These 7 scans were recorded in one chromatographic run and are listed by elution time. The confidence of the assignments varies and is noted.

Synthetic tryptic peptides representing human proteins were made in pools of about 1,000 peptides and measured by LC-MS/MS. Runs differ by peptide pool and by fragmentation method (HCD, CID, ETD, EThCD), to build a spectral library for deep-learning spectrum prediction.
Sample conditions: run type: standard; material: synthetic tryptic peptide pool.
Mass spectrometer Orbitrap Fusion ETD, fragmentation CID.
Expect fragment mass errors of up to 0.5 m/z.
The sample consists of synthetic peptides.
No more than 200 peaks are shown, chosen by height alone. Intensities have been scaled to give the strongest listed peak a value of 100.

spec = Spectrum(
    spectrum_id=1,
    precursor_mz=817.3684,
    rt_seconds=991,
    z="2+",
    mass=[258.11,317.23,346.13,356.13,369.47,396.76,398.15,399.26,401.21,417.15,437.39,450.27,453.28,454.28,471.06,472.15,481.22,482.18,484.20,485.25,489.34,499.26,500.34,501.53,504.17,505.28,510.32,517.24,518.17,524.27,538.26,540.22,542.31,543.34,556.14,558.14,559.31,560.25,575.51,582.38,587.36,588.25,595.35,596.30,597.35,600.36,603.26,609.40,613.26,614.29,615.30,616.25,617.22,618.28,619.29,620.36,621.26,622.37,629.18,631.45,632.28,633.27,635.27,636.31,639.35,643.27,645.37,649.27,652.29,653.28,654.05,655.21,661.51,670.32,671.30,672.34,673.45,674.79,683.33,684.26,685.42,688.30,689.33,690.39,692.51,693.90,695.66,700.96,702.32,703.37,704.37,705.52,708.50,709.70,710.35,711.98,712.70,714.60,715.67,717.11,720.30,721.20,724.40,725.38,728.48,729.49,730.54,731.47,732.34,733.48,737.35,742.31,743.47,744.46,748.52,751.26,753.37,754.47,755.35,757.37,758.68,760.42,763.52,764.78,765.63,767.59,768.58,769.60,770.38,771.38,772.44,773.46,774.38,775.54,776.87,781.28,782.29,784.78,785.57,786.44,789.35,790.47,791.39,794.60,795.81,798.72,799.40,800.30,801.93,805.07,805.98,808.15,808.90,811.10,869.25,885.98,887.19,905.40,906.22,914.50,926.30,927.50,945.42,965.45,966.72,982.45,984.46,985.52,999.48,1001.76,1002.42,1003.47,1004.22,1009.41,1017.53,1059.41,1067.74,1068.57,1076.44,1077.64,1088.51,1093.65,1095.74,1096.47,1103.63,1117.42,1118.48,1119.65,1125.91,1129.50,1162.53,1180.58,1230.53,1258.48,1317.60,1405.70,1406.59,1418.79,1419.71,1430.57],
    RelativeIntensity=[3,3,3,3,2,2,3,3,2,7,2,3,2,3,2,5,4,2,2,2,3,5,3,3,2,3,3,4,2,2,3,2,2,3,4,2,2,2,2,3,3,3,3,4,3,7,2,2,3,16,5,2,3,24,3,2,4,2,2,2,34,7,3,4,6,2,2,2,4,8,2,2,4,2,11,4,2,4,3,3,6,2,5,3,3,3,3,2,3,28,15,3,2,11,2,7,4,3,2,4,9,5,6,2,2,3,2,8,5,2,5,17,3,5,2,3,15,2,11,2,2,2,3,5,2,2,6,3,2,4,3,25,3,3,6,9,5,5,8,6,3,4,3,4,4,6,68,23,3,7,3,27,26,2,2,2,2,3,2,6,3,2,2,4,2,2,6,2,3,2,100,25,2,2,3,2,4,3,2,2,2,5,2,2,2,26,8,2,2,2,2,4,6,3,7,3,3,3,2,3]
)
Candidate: SQTSLDPGQSQEGDGK (secure, 99%)
Precursor error: -0.3 ppm
Order taken from the database: S1-Q2, S4-L5, G8-Q9, S10-Q11, G13-D14, G15-K16
Peak identities: 1002.42 (y10) | 632.28 (b6) | 703.37 (y7-17) | 808.15 (p-18^2) | 1117.42 (y11) | 1003.47 (y10 M+1) | 614.29 (b6-18) | 704.37 (y7-17 M+1) | 709.70 (y14^2) | 720.30 (y7) | 1118.48 (y11 M+1) | 1317.60 (y13) | 499.26 (b5-18) | 721.20 (y7 M+1) | 517.24 (b5) | 905.40 (y9) | 505.28 (y5) | 1258.48 (b12) | 1430.57 (b14) | 1129.50 (b11) | 906.22 (y9 M+1)

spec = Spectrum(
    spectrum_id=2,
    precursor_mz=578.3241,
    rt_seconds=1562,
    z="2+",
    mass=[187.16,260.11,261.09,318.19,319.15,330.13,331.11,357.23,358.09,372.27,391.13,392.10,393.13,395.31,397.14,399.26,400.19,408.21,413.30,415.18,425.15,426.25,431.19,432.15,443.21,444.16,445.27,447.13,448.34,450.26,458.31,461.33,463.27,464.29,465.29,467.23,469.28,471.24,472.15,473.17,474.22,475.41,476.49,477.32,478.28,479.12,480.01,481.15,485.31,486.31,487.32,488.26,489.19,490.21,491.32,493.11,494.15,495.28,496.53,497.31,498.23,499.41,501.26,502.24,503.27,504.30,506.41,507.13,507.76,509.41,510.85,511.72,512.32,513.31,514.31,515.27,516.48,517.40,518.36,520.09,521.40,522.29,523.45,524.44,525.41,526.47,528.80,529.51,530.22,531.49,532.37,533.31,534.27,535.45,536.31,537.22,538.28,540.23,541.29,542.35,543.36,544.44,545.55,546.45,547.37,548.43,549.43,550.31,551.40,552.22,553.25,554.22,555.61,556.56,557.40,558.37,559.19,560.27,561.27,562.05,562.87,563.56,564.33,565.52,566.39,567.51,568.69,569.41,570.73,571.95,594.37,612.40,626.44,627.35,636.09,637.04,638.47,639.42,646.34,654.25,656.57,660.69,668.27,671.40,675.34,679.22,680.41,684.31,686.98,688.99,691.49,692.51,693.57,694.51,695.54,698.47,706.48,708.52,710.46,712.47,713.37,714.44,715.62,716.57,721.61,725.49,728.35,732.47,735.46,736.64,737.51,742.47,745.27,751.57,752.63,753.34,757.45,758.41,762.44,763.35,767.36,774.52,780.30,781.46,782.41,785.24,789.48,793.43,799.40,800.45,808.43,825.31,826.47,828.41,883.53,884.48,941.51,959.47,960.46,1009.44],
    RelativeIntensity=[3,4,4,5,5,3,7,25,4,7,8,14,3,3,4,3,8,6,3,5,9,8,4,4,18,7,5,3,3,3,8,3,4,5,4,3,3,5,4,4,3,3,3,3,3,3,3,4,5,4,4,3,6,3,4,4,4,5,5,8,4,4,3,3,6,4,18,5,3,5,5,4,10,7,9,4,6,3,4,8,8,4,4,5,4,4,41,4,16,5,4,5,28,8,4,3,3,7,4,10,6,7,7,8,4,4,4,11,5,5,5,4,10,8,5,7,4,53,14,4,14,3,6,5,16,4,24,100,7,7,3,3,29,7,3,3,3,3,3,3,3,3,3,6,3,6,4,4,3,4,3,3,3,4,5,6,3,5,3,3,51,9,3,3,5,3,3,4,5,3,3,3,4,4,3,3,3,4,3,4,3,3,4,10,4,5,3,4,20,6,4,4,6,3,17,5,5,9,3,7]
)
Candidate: GSQGLSPATPLK (secure, 99%)
Precursor error: +3.6 ppm
Order taken from the database: P7-A8, P10-K12
Peak identities: 569.41 (p-18^2) | 713.37 (y7) | 626.44 (y6) | 357.23 (y3) | 799.40 (b9) | 443.21 (b5) | 506.41 (y10^2) | 883.53 (y9) | 530.22 (b6) | 550.31 (y11^2) | 781.46 (b9-18) | 512.32 (y5-17 or b6-18) | 425.15 (b5-18) | 714.44 (y7 M+1) | 497.31 (y10-18^2) | 458.31 (y4) | 444.16 (b5 M+1) | 826.47 (y8) | 800.45 (b9 M+1) | 884.48 (y9 M+1) | 358.09 (y3 M+1) | 330.13 (b4)

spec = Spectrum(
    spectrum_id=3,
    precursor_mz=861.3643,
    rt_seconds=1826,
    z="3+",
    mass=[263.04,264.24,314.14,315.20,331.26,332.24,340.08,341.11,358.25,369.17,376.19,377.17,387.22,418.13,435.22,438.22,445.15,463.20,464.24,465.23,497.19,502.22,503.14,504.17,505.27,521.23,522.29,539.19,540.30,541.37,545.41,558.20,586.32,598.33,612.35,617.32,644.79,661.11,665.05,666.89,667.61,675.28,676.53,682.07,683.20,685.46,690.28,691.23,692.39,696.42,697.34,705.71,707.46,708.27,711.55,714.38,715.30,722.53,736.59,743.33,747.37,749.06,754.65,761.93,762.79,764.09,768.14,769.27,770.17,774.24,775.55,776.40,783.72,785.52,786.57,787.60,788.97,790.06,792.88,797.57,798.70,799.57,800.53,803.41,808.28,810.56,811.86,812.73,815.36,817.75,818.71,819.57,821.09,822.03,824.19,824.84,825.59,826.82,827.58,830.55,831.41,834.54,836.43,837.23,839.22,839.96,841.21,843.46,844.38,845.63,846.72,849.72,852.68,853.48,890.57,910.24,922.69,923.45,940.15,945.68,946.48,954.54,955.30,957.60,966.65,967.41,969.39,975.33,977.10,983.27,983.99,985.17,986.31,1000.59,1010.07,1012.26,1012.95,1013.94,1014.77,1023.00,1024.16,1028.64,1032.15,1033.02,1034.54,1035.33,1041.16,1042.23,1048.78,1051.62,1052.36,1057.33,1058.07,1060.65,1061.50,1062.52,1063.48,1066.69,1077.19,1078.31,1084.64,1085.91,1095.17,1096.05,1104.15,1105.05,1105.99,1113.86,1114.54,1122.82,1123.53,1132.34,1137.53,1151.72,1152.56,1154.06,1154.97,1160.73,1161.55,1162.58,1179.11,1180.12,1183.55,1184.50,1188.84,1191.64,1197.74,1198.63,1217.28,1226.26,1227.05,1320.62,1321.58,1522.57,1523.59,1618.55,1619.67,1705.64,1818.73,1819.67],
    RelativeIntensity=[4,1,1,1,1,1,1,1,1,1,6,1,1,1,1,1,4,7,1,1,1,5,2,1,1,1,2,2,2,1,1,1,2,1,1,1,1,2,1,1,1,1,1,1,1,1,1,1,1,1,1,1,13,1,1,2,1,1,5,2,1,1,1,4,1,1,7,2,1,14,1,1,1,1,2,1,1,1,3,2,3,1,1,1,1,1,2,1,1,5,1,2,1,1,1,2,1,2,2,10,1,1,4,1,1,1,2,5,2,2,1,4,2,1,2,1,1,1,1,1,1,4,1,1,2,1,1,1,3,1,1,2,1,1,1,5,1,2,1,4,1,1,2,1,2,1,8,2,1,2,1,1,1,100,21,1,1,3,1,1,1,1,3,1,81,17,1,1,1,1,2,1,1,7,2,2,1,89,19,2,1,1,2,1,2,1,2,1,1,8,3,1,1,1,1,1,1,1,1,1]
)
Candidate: MMLSPDQAADSDHPSSAHSDPESLG (secure, 99%)
Precursor error: +0.5 ppm
Order taken from the database: P5-D6, Q7-D10, S11-H13, P14-D20, P21-E22, L24-G25
Peak identities: 1060.65 (y21^2) | 1160.73 (y23^2) | 1104.15 (y22^2) | 774.24 (y23^3) | 707.46 (y21^3) | 830.55 (b24-18^3) | 1041.16 (b20^2) | 1226.26 (y24^2) | 463.20 (b4) | 1151.72 (y23-18^2) | 376.19 (b3) | 736.59 (y22^3) | 502.22 (y5) | 817.75 (y24^3) | 761.93 (y15^2) | 263.04 (b2) | 445.15 (b4-18) | 954.54 (y19^2) | 1095.17 (y22-18^2) | 1197.74 (b23^2) | 1032.15 (b20-18^2) | 1051.62 (y21-18^2) | 1154.06 (b22^2) | 1183.55 (y12) | 503.14 (y5 M+1) | 464.24 (b4 M+1) | 377.17 (b3 M+1) | 1184.50 (y12 M+1)

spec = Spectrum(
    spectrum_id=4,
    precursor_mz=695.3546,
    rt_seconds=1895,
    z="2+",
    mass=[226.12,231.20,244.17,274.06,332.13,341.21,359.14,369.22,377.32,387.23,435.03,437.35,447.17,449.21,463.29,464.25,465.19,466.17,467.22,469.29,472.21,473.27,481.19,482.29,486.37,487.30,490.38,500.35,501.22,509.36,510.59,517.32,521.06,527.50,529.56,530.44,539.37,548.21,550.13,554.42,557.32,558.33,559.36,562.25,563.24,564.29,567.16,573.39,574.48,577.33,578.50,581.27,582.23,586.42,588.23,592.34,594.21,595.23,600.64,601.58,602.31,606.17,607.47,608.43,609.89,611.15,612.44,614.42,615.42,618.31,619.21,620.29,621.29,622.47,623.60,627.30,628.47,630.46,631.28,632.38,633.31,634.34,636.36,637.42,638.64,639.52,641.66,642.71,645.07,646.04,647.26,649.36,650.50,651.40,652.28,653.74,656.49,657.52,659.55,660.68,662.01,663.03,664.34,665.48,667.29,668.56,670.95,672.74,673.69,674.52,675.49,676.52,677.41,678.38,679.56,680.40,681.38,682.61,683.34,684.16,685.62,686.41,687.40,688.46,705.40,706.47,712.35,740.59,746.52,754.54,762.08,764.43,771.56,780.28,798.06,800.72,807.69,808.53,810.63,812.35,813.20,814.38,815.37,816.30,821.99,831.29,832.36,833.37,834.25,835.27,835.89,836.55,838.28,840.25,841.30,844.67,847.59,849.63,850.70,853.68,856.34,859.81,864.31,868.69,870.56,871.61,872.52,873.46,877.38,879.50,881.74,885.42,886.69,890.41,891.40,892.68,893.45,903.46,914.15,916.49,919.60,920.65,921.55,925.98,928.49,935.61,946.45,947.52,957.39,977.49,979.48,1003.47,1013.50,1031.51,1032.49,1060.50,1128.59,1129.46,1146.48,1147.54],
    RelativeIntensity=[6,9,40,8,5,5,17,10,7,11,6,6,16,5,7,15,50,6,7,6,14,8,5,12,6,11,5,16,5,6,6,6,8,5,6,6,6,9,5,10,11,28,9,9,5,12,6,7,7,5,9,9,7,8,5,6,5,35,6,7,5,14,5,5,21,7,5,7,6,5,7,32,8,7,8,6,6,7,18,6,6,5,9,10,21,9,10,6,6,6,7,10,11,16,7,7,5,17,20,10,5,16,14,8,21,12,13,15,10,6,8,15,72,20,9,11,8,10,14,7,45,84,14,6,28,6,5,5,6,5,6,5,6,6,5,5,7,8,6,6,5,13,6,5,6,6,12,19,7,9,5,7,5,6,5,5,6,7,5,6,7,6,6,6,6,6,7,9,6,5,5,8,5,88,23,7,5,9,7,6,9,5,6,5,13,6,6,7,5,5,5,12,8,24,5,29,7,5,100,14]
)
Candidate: ISEGLGQFAQDPK (secure, 99%)
Precursor error: +0.8 ppm
Order taken from the database: I1-S2, P12-K13
Peak identities: 1146.48 (b11) | 890.41 (y8) | 686.41 (p-18^2) | 244.17 (y2) | 595.23 (y11^2) | 1060.50 (y10) | 705.40 (y6) | 558.33 (y5) | 1031.51 (b10) | 891.40 (y8 M+1) | 667.29 (b7-18) | 833.37 (y7) | 359.14 (y3) | 500.35 (b5) | 472.21 (a5) | 1147.54 (b11 M+1) | 814.38 (b8-18) | 482.29 (b5-18) | 832.36 (b8) | 1003.47 (y9) | 487.30 (y4) | 557.32 (b6) | 387.23 (b4) | 369.22 (b4-18) | 559.36 (y5 M+1) | 903.46 (b9) | 1013.50 (b10-18) | 885.42 (b9-18) | 834.25 (y7 M+1) | 706.47 (y6 M+1) | 501.22 (b5 M+1) | 341.21 (y3-18) | 1032.49 (b10 M+1)

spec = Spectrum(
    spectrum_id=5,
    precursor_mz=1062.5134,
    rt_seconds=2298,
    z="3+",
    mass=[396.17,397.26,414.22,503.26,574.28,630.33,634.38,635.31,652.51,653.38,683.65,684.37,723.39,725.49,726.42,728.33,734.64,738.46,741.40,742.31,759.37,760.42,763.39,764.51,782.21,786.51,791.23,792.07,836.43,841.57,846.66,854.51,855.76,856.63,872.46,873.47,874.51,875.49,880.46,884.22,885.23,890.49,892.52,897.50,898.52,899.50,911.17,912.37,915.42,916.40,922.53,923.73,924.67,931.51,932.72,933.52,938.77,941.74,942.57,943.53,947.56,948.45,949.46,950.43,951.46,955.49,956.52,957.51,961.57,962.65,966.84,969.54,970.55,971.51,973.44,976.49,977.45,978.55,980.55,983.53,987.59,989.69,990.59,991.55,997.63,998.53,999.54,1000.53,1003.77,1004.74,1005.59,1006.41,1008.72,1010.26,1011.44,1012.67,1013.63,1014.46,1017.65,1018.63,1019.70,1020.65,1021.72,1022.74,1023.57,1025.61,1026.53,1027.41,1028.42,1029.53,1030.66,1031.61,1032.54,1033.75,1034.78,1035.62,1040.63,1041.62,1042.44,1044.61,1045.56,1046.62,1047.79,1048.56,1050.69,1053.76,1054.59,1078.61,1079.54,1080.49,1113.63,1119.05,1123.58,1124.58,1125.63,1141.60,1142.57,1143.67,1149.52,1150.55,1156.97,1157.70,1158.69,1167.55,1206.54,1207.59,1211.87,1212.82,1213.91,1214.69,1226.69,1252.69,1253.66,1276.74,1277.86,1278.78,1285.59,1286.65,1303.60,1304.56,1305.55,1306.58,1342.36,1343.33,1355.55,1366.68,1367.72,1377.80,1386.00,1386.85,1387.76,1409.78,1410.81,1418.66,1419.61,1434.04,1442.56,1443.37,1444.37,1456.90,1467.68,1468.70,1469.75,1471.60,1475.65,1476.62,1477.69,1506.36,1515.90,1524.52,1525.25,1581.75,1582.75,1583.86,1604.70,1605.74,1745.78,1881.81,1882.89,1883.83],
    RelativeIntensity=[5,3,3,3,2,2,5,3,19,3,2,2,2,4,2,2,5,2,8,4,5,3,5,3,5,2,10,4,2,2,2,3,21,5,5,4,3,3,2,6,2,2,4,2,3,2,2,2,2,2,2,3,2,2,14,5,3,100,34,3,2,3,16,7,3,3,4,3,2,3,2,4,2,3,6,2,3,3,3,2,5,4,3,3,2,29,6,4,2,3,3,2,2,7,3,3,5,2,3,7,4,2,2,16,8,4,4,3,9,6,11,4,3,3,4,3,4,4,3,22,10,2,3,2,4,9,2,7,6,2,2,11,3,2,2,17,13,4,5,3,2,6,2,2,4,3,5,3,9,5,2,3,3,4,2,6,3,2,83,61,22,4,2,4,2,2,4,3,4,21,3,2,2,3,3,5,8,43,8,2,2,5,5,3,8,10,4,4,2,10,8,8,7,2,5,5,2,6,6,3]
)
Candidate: ALNDSLQSISLM[+15.9949]NAEVYYMHEDILQN[+0.9840]R isolated at M+1 (uncertain, 45%); alternatively ALNDSLQSISLM[+15.9949]NAEVYYMHEDILQNR isolated at M+2 (outside chance, 20%); alternatively ALNDSLQSISLM[+15.9949]NAEVYYMHEDILQ[+0.9840]NR isolated at M+1 (outside chance, 10%); alternatively ALNDSLQSISLM[+15.9949]N[+0.9840]AEVYYMHEDILQNR isolated at M+1 (outside chance, 5%); alternatively another sequence or form (outside chance, 20%)
Peak identities, taking the likeliest candidate: 1443.37 (y24^2) | 855.76 (y13^2) | 791.23 (y12^2) | 1213.91 (b21^2) | 741.40 (y6-18) | 1581.75 (y12) | 1582.75 (y12 M+1) | 759.37 (y6) | 414.22 (b4)

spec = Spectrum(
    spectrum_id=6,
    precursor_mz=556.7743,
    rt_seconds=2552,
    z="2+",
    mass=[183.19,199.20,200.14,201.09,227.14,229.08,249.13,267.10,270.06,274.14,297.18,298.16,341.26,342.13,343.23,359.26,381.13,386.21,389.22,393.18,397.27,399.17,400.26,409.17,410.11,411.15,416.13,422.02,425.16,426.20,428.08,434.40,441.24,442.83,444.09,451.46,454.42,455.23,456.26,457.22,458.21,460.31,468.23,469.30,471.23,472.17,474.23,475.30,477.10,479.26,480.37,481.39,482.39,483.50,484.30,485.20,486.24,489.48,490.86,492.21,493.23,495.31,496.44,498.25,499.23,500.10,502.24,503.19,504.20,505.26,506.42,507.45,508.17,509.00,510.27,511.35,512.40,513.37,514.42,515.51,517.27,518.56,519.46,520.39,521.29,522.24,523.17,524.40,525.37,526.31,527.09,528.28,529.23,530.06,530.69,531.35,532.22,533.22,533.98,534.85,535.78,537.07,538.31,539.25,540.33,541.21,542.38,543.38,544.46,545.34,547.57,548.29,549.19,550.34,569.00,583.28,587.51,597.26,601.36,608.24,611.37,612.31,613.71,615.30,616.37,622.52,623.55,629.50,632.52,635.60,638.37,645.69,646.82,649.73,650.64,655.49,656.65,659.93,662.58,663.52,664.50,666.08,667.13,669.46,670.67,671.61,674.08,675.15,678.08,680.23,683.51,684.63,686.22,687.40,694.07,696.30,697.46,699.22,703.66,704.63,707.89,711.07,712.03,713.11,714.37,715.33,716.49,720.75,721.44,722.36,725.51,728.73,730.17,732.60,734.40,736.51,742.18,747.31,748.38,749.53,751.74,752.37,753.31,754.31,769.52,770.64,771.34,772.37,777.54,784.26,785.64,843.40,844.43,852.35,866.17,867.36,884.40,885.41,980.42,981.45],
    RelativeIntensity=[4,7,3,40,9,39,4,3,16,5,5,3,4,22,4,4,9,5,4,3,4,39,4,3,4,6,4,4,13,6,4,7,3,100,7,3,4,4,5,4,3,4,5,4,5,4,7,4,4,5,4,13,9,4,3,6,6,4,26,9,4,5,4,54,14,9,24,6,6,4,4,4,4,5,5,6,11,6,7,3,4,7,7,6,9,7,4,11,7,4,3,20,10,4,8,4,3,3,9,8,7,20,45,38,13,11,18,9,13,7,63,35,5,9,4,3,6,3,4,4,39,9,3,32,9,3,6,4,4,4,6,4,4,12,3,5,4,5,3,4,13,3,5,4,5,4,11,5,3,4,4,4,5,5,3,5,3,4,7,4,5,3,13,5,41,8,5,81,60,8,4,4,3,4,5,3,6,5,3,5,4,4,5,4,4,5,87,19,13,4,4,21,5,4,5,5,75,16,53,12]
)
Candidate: DILC[+57.0215]LVEHN (secure, 99%)
Precursor error: +0.8 ppm
Order taken from the database: D1-I2
Peak identities: 442.83 (y7^2) | 771.34 (y6) | 884.40 (y7) | 547.57 (p-18^2) | 498.25 (y4) | 980.42 (b8) | 714.37 (b6) | 201.09 (a2) | 229.08 (b2) | 611.37 (y5) | 399.17 (y3) | 615.30 (b5) | 502.24 (b4) | 342.13 (b3) | 843.40 (b7) | 772.37 (y6 M+1) | 885.41 (y7 M+1) | 270.06 (y2) | 499.23 (y4 M+1) | 981.45 (b8 M+1) | 381.13 (y3-18) | 612.31 (y5 M+1) | 616.37 (b5 M+1) | 715.33 (b6 M+1) | 503.19 (b4 M+1) | 844.43 (b7 M+1) | 400.26 (y3 M+1) | 597.26 (b5-18)

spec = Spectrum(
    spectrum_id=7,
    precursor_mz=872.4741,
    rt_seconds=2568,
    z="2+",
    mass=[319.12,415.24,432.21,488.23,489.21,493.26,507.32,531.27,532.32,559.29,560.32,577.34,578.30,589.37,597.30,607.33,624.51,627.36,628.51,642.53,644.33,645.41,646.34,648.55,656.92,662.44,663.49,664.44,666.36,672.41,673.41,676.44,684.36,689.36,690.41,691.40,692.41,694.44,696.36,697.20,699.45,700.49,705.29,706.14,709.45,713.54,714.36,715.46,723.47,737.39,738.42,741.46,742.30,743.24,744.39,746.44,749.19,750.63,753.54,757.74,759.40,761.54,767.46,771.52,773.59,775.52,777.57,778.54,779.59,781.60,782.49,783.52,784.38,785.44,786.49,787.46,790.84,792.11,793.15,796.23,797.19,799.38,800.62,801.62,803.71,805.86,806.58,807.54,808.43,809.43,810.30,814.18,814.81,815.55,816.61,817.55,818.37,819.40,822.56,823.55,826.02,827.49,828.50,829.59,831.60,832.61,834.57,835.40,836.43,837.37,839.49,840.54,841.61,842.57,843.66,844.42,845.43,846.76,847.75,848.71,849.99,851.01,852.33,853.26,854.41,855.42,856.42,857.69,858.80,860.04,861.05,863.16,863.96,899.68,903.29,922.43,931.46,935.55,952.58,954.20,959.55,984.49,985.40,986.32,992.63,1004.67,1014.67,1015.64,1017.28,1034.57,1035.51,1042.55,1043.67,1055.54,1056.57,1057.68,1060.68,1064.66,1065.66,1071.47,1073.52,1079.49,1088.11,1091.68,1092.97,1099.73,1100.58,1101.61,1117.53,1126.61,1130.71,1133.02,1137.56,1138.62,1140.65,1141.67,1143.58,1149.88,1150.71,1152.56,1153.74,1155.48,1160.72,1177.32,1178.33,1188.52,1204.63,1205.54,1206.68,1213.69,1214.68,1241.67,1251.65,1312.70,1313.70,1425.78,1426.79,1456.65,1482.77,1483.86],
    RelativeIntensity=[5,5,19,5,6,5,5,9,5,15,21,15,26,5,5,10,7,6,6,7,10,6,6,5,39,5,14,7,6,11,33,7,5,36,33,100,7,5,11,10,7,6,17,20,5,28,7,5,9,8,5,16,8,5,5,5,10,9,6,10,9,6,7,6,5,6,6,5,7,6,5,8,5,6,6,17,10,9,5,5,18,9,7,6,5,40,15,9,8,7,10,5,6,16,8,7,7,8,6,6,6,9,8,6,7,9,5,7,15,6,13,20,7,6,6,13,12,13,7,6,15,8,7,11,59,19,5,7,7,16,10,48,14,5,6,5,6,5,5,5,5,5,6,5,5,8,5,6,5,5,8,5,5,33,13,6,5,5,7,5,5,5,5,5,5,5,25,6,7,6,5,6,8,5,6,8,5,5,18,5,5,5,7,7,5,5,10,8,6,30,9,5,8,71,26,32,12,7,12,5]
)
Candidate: GLGAGHPVPSGGILVLGQD (secure, 99%)
Precursor error: +1.2 ppm
Order taken from the database: G1-L2, G3-A4, G5-H6, P7-V8, S10-I13
Peak identities: 1312.70 (b15) | 854.41 (y9-17) | 863.16 (p-18^2) | 805.86 (b18^2) | 656.92 (b15^2) | 689.36 (b8) | 1055.54 (y11) | 1425.78 (b16) | 1213.69 (b14) | 713.54 (b16^2) | 1313.70 (b15 M+1) | 1100.58 (b13) | 432.21 (y4) | 787.46 (y17^2) | 1056.57 (y11 M+1) | 1482.77 (b17) | 1426.79 (b16 M+1) | 644.33 (y6) | 723.47 (y15^2) | 1214.68 (b14 M+1) | 531.27 (y5) | 1251.65 (y13) | 1137.56 (y12-17) | 786.49 (b9) | 1101.61 (b13 M+1) | 627.36 (y6-17) | 493.26 (b6) | 319.12 (y3) | 1138.62 (y12-17 M+1) | 1483.86 (b17 M+1)